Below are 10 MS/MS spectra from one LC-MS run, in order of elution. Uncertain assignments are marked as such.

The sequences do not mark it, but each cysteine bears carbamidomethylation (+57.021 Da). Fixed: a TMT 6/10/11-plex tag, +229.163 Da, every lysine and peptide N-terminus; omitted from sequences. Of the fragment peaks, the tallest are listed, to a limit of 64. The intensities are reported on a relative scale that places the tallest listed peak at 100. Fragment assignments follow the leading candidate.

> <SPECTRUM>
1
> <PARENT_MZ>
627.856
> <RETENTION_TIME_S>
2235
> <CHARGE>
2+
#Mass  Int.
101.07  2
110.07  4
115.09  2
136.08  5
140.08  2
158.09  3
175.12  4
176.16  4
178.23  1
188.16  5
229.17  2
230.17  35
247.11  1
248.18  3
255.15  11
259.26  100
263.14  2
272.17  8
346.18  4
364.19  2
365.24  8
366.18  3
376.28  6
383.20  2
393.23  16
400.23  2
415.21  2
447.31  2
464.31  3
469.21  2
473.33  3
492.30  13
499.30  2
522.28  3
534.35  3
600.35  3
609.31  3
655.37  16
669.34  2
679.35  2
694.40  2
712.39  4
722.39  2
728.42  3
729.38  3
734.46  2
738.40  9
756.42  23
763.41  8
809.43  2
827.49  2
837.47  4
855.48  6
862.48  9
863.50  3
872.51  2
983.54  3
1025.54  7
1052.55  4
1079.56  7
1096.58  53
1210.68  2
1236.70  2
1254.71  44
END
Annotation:
ion	m/z
y1 +R	175.12
y2 +P	272.17
y3 +Q	400.23
y4 +V	499.30
y5 +T	600.35
y6 +Y	763.41
y7 +V	862.48
b1 +Y	393.23
b2 +V	492.30
b3 +Y	655.37
b4 +T	756.42
b5 +V	855.48
b6 +Q	983.54
y1-NH3	158.09
y2-NH3	255.15
y3-NH3	383.20
b4-H2O	738.40
b5-H2O	837.47
a1	365.24
a2	464.31
a4	728.42
a5	827.49
p	1254.71
int(VYT-H2O)	346.18
int(VYT)	364.19
imm(Q)	101.07
imm(Y)	136.08
intact tag	230.17
Match: YVYTVQPR
How sure: secure, 99%
Modifications: only the fixed ones
Elemental formula: C56[13C]4H92N13[15N]O15
Calculated mass: 1253.6971 Da
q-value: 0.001
Source protein: Putative sporulation-specific glycosylase YdhD (ydhD, O05495)
Residues: 48-55
Taxon: Bacillus subtilis
Precursor neutral mass: 1253.697 Da

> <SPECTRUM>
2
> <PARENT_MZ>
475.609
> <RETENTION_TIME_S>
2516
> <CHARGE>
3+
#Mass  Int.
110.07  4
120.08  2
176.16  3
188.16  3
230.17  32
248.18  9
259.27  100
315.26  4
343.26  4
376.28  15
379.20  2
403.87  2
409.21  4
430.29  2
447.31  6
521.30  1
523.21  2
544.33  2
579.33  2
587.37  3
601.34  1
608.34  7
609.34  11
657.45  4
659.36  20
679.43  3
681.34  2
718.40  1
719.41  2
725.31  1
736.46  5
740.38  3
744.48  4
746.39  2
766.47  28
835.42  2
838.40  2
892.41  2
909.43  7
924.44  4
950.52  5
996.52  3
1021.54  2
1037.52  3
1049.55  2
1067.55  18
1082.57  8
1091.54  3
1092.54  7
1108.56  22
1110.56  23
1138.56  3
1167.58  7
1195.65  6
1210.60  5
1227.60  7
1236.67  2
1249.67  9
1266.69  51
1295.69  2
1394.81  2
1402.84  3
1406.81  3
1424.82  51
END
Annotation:
ion	m/z
y1 +K	376.28
y2 +A	447.31
y4 +PI	657.45
y5 +S	744.48
y8 +SND[Cation:Na]	1082.57
b1 +I	343.26
b2 +S	430.29
b3 +N	544.33
b4 +D[Cation:Na]	681.34
b8	1049.55
a1	315.26
p	1424.82
intact tag	230.17
Match: ISNDSPIAK plus a sodium ion in place of a proton (+21.982 Da), site not determined
How sure: uncertain, 40%
Runners-up: something unlisted, uncertain, 60%
Precursor neutral mass: 1423.805 Da

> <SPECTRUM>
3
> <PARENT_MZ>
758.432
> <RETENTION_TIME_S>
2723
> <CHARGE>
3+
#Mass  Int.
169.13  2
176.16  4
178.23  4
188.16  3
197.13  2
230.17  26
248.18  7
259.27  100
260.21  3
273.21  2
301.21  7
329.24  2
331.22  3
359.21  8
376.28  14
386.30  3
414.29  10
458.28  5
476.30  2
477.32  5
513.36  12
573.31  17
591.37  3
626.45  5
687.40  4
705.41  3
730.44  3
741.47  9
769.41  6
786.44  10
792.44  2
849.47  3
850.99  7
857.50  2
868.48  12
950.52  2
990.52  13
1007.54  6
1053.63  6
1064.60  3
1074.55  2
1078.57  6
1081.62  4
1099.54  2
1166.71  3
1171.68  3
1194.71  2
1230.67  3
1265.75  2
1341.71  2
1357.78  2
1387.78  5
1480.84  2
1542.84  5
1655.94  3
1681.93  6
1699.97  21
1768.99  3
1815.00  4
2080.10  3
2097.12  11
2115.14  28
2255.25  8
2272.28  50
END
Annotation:
ion	m/z
y1 +K	376.28
y2 +T	477.32
y3 +N	591.37
y4 +N	705.41
y5 +S	792.44
y6 +G	849.47
y7 +T	950.52
y8 +G	1007.54
y9 +A	1078.57
y12 +PVI	1387.78
y15 +GRV	1699.97
y16 +N[Deamidated]	1815.00
b1 +E	359.21
b2 +V	458.28
b3 +N[Deamidated]	573.31
b5 +GR	786.44
b8 +VPV	1081.62
b9 +I	1194.71
b10 +A	1265.75
b13 +GTG	1480.84
y4-H2O	687.40
b5-NH3	769.41
b6-NH3	868.48
b8-NH3	1064.60
a1	331.22
a8	1053.63
a9	1166.71
p	2272.28
intact tag	230.17
Match: EVN[Deamidated]GRVPVIAGTGSNNTK as its M+1 isotope
How sure: probable, 90%
Modifications: deamidation on N3
Elemental formula: C91[13C]8H168N26[15N]2O32
Calculated mass: 2271.2589 Da
Source protein: 4-hydroxy-tetrahydrodipicolinate synthase (dapA, Q04796)
Residues: 67-84
Taxon: Bacillus subtilis
Precursor neutral mass: 2272.274 Da (M+1 peak)

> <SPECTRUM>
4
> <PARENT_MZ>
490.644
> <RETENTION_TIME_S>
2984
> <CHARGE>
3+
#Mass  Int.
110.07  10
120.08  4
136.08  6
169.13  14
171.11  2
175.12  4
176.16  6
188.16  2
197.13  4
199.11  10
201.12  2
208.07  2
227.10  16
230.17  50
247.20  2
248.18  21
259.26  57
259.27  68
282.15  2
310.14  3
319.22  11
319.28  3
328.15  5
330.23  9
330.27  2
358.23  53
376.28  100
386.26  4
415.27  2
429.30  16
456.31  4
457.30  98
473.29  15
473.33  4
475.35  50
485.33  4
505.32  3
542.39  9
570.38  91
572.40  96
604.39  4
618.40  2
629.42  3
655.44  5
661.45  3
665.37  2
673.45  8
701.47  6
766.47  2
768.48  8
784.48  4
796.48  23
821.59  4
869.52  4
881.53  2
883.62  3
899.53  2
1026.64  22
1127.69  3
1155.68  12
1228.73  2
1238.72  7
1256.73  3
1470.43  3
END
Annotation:
ion	m/z
y1 +K	376.28
y2 +V	475.35
y3 +P	572.40
y4 +T	673.45
b1 +Q	358.23
b2 +V	457.30
b3 +L	570.38
b5 +PE	796.48
y4-H2O	655.44
y5-H2O	784.48
y6-H2O	881.53
a1	330.23
a2	429.30
a3	542.39
a5	768.48
int(PV-CO)	169.13
int(TP-CO)	171.11
int(PV)	197.13
int(TP)	199.11
int(PE)	227.10
int(PET-H2O)	310.14
int(PET)	328.15
intact tag	230.17
Match: QVLPETPVK as its M+1 isotope
How sure: secure, 99%
Modifications: only the fixed ones
Elemental formula: C62[13C]8H119N13[15N]2O18
Calculated mass: 1467.9067 Da
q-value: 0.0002
Source protein: HTH-type transcriptional regulator YodB (yodB, O34844)
Residues: 66-74
Taxon: Bacillus subtilis
Precursor neutral mass: 1468.910 Da (M+1 peak)

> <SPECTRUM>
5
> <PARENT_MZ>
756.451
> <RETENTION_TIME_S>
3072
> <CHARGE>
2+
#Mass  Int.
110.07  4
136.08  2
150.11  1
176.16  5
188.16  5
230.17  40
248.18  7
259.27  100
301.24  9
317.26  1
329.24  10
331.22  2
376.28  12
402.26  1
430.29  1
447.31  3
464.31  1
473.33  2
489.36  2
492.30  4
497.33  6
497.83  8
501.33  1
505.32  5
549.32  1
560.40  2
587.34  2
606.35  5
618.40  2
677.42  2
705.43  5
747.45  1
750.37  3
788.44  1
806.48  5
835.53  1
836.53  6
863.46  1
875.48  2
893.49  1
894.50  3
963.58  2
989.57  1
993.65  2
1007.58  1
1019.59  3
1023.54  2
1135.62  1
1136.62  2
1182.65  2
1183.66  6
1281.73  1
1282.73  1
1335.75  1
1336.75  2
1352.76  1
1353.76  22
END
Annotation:
ion	m/z
y1 +K	376.28
y2 +E	505.32
y3 +I	618.40
y8	1019.59
y9 +Y	1182.65
b1 +V	329.24
b2 +Y	492.30
b3 +G	549.32
b4 +G	606.35
b7 +VTS	893.49
b9 +IE	1135.62
b7-H2O	875.48
a1	301.24
a2	464.31
imm(Y)	136.08
intact tag	230.17
b7 M+1	894.50
b9 M+1	1136.62
y9 M+1	1183.66
Match: VYGGVTSIEK as its M+1 isotope
How sure: secure, 99%
Modifications: only the fixed ones
Elemental formula: C63[13C]8H117N13[15N]2O20
Calculated mass: 1509.8808 Da
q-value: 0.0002
Source protein: HTH-type transcriptional regulator IolR (iolR, P46337)
Residues: 51-60
Taxon: Bacillus subtilis
Precursor neutral mass: 1510.887 Da (M+1 peak)

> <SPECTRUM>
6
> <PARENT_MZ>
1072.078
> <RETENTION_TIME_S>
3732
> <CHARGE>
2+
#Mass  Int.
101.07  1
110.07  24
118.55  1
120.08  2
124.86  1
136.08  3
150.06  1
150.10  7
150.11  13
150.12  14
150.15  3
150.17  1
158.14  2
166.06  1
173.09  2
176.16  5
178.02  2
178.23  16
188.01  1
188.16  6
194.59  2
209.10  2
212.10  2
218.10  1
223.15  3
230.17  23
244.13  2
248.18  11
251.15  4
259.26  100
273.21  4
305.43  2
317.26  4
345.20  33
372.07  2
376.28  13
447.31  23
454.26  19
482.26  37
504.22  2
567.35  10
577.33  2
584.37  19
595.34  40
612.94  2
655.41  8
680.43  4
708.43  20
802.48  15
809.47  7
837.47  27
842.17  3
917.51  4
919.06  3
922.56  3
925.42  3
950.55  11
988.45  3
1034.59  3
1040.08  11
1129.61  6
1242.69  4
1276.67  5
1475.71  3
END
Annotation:
ion	m/z
y1 +K	376.28
y2 +A	447.31
y3 +H	584.37
y4 +A	655.41
y5 +F	802.48
y6 +D	917.51
b1 +D	345.20
b2 +H	482.26
b3 +L	595.34
b4 +L	708.43
b5 +E	837.47
b6 +L	950.55
b3-H2O	577.33
b9-CH4SO	1276.67
a2	454.26
a3	567.35
a4	680.43
a5	809.47
a6	922.56
int(AH)	209.10
int(HL-CO)	223.15
int(HL)	251.15
int(LM[Oxidation]QD)	504.22
imm(Q)	101.07
imm(H)	110.07
imm(F)	120.08
intact tag	230.17
Match: DHLLELM[Oxidation]QDFAHAK as its M+1 isotope
How sure: secure, 99%
Modifications: oxidation on M7
Elemental formula: C90[13C]8H154N22[15N]2O27S
Calculated mass: 2141.1345 Da
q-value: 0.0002
Source protein: Stage IV sporulation protein A (spoIVA, P35149)
Residues: 334-347
Taxon: Bacillus subtilis
Precursor neutral mass: 2142.141 Da (M+1 peak)

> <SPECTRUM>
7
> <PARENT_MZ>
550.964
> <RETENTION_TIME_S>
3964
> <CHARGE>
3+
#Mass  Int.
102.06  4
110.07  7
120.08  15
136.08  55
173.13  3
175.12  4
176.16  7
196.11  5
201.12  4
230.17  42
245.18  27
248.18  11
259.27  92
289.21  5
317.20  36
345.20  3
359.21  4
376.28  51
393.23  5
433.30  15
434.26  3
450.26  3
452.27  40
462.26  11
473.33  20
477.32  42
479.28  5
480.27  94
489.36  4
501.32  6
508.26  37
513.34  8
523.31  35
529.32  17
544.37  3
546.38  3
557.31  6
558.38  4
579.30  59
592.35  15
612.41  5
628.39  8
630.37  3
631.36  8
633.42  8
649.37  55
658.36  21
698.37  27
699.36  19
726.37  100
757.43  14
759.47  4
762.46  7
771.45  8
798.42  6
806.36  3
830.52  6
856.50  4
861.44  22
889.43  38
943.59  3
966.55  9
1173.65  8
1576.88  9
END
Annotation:
ion	m/z
y1 +K	376.28
y2 +T	477.32
y3 +N[Deamidated]	592.35
y4 +G	649.37
y5 +L	762.46
b1 +Y	393.23
b2 +D	508.26
b3 +A	579.30
b4 +F	726.37
b5 +Y	889.43
y4-H2O	631.36
a2	480.27
a4	698.37
a5	861.44
imm(F)	120.08
imm(Y)	136.08
intact tag	230.17
Match: YDAFYLGN[Deamidated]TK
How sure: secure, 99%
Modifications: deamidation on N8
Elemental formula: C72[13C]8H117N13[15N]2O22
Calculated mass: 1649.8707 Da
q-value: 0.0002
Source protein: Peptidoglycan-N-acetylmuramic acid deacetylase PdaA (pdaA, O34928)
Residues: 55-64
Taxon: Bacillus subtilis
Precursor neutral mass: 1649.870 Da

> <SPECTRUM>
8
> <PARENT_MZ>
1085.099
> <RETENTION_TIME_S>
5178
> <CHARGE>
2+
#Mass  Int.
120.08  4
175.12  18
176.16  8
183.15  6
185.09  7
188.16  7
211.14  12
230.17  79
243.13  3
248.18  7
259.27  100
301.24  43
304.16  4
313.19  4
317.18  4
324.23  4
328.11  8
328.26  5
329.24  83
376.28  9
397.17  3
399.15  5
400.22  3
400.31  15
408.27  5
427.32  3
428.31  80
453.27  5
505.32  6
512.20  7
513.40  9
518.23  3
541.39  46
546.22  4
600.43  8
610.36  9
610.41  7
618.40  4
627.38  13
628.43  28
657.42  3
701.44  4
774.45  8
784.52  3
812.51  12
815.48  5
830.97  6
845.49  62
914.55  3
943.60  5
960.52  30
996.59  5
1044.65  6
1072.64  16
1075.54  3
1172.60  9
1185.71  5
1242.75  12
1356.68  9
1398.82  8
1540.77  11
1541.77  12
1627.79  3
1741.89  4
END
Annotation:
ion	m/z
y1 +R	175.12
y2 +E	304.16
y5 +PLI	627.38
y6 +F	774.45
y7 +A	845.49
y8 +D	960.52
y9 +D	1075.54
y10 +P	1172.60
y12 +PS	1356.68
y14 +PS	1540.77
y15 +S	1627.79
b1 +V	329.24
b2 +V	428.31
b3 +L	541.39
b4 +S	628.43
b6 +PS	812.51
b8 +PS	996.59
y3-NH3	400.22
y5-NH3	610.36
b4-H2O	610.41
a1	301.24
a2	400.31
a3	513.40
a4	600.43
a6	784.52
int(PL-CO)	183.15
int(SP)	185.09
int(PL)	211.14
int(IE)	243.13
int(PLI)	324.23
int(PDD)	328.11
int(PSPD)	397.17
int(PDDA)	399.15
int(PLIE)	453.27
int(PSPDD)	512.20
int(PDDAF)	546.22
imm(F)	120.08
intact tag	230.17
y14 M+1	1541.77
Match: VVLSPSPSPDDAFPLIER as its M+1 isotope
How sure: secure, 99%
Modifications: only the fixed ones
Elemental formula: C96[13C]4H159N22[15N]O30
Calculated mass: 2167.1728 Da
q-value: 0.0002
Source protein: 2,3-dihydroxybenzoate-AMP ligase (dhbE, P40871)
Residues: 253-270
Taxon: Bacillus subtilis
Precursor neutral mass: 2168.183 Da (M+1 peak)

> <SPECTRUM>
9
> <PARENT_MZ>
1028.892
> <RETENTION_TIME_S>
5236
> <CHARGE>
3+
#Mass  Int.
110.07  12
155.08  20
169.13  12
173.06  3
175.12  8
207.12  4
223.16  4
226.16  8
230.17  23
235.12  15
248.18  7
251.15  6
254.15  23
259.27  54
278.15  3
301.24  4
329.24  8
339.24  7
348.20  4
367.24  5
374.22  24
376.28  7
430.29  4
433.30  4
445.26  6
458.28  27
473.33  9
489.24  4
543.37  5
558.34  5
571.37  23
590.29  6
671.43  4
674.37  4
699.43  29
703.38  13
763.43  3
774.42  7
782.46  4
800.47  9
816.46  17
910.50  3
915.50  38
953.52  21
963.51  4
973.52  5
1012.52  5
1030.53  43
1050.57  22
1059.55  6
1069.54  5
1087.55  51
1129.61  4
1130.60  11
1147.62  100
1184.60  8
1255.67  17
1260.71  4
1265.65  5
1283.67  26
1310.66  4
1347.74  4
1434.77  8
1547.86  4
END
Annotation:
ion	m/z
y1 +R	175.12
y3 +AQ	374.22
y4 +D	489.24
y5 +T	590.29
y6 +L	703.38
y7 +L	816.46
y8 +H	953.52
y9 +P	1050.57
y10 +P	1147.62
y11 +I	1260.71
y12 +S	1347.74
y12 2+	674.37
y13 +S	1434.77
y14 +I	1547.86
b1 +V	329.24
b2 +E	458.28
b3 +I	571.37
b4 +Q	699.43
b5 +T	800.47
b6 +D	915.50
b7 +N[Deamidated]	1030.53
b8 +G	1087.55
b9 +P	1184.60
b10 +V	1283.67
y10-H2O	1129.61
y10-NH3	1130.60
b5-H2O	782.46
b7-H2O	1012.52
b8-H2O	1069.54
b10-H2O	1265.65
a1	301.24
a2	430.29
a3	543.37
a4	671.43
a8	1059.55
a10	1255.67
int(GP)	155.08
int(N[Deamidated]G)	173.06
int(PH-CO)	207.12
int(HL-CO)	223.16
int(PH)	235.12
int(HL)	251.15
int(GPV)	254.15
int(PHL)	348.20
int(PGVI)	367.24
int(IPPH)	445.26
int(PPHLL)	558.34
imm(H)	110.07
intact tag	230.17
Match: VEIQTDN[Deamidated]GPVPGVISSIPPHLLTDAQR as its M+1 isotope
How sure: probable, 90%
Modifications: deamidation on N7
Elemental formula: C133[13C]4H224N35[15N]O44
Calculated mass: 3082.6502 Da
Source protein: Putative aminopeptidase YtoP (ytoP, O34924)
Residues: 101-127
Taxon: Bacillus subtilis
Precursor neutral mass: 3083.654 Da (M+1 peak)

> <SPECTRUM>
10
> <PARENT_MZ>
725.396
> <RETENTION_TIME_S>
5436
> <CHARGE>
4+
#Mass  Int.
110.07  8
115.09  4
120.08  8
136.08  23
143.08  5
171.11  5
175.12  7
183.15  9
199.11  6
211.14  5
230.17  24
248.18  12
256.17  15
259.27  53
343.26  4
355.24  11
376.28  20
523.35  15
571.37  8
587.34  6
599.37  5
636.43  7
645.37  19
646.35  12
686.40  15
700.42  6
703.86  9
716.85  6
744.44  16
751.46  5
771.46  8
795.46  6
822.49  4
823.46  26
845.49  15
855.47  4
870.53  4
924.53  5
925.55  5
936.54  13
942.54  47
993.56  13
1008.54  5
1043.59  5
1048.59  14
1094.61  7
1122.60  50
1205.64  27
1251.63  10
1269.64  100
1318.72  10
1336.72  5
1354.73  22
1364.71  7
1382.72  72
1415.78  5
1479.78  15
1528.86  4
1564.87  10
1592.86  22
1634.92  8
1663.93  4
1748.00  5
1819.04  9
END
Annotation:
ion	m/z
y1 +R	175.12
y6	645.37
y7 +V	744.44
y8 +T	845.49
y9 +P	942.54
y10 +T	1043.59
b1 +L	343.26
b3 +LN[Deamidated]	571.37
b4 +D	686.40
b5 +H	823.46
b6 +L	936.54
b7 +G	993.56
b8 +E	1122.60
b9 +M[Oxidation]	1269.64
b10 +L	1382.72
b11 +P	1479.78
b12 +I	1592.86
y9-H2O	924.53
b9-CH4SO	1205.64
b9-H2O	1251.63
b10-CH4SO	1318.72
b10-H2O	1364.71
b11-CH4SO	1415.78
b12-CH4SO	1528.86
a5	795.46
a8	1094.61
a10	1354.73
a12	1564.87
int(LG)	171.11
int(LP-CO)	183.15
int(TP)	199.11
int(LP)	211.14
imm(H)	110.07
imm(Y)	136.08
intact tag	230.17
Match: LLN[Deamidated]DHLGEM[Oxidation]LPIVYTPTVGTAIQR as its M+1 isotope
How sure: probable, 90%
Modifications: deamidation on N3 and oxidation on M9
Elemental formula: C127[13C]4H214N31[15N]O39S
Calculated mass: 2896.5571 Da
Source protein: NAD-dependent malic enzyme 3 (malS, O34389)
Residues: 92-115
Taxon: Bacillus subtilis
Precursor neutral mass: 2897.555 Da (M+1 peak)

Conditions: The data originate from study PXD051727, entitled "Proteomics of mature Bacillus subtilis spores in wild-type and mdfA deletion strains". This sample is of Bacillus subtilis PY79 origin. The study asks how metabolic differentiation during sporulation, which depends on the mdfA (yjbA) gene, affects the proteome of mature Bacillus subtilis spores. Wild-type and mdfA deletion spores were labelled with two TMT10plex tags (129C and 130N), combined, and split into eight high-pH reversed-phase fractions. Enzymatic digestion was performed using trypsin. Spectra were acquired on Orbitrap Fusion.